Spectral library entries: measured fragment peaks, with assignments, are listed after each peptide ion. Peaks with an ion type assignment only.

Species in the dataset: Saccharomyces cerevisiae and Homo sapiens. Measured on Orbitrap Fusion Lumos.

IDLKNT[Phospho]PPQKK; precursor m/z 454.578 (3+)
129.102=760 y1-H2O+;130.086=101 y1-NH3+;147.113=194 y1+;201.123=257 a2+;229.118=276 b2+;299.190=350 y5++;500.319=262 y4+;510.764=135 y8++;518.318=341 y9-H3PO4++;575.833=639 y10-H3PO4++;
597.373=1000 y5+;624.819=290 y10++;680.415=188 y6-H3PO4+;794.452=358 y7-H3PO4+
Certainty: 99%

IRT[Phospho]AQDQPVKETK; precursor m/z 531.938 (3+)
147.112=117 y1+;244.092=79 int QD;248.160=353 y2+;270.192=73 b2+;351.213=311 y6++;359.193=61 y3-H2O+;374.655=69 b6-NH3++;377.203=66 y3+;383.168=215 b6++;406.237=135 y7-H2O++;
406.730=361 y7-NH3++;424.267=129 b4-H3PO4+;447.198=63 b7++;451.207=70 b3+;454.266=107 int PVKE;499.279=322 p-H3PO4+++;505.295=197 y4+;526.265=151 p-NH3+++;552.326=114 b5-H3PO4+;604.366=130 y5+;
624.839=80 b11-H3PO4++;650.304=243 b5+;667.352=277 b6-H3PO4+;673.827=139 b11++;683.410=61 y6-H2O+;701.419=1000 y6+;765.329=575 b6+;795.411=129 b7-H3PO4+;812.454=75 y7-NH3+;893.389=305 b7+;
1089.514=83 b9+
Certainty: 99%

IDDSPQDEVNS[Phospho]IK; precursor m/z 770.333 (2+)
147.112=124 y1+;201.123=193 a2+;203.066=109 int DS;226.118=123 int PQ;229.118=363 b2+;260.196=83 y2+;318.093=121 int DDS;341.145=97 int PQD;344.145=348 b3+;403.182=87 a4+;
413.166=115 b4-H2O+;427.195=75 y3+;431.177=249 b4+;443.261=232 y4-H3PO4+;506.258=604 y9-H3PO4++;541.238=115 y4+;542.330=111 y5-H3PO4+;546.735=76 y9-NH3++;549.775=93 y10-H3PO4++;555.247=763 y9++;
598.764=110 y10++;640.305=150 y5+;671.371=89 y6-H3PO4+;721.342=86 p-H3PO4++;751.340=69 y6-H2O+;752.323=76 y6-NH3+;786.397=183 y7-H3PO4+;884.374=340 y7+;914.455=80 y8-H3PO4+;995.408=172 y8-NH3+;
1011.509=834 y9-H3PO4+;1098.541=141 y10-H3PO4+;1109.485=1000 y9+;1196.520=190 y10+;1213.566=199 y11-H3PO4+;1311.545=239 y11+;1328.592=177 y12-H3PO4+;1426.570=194 y12+
Certainty: 99%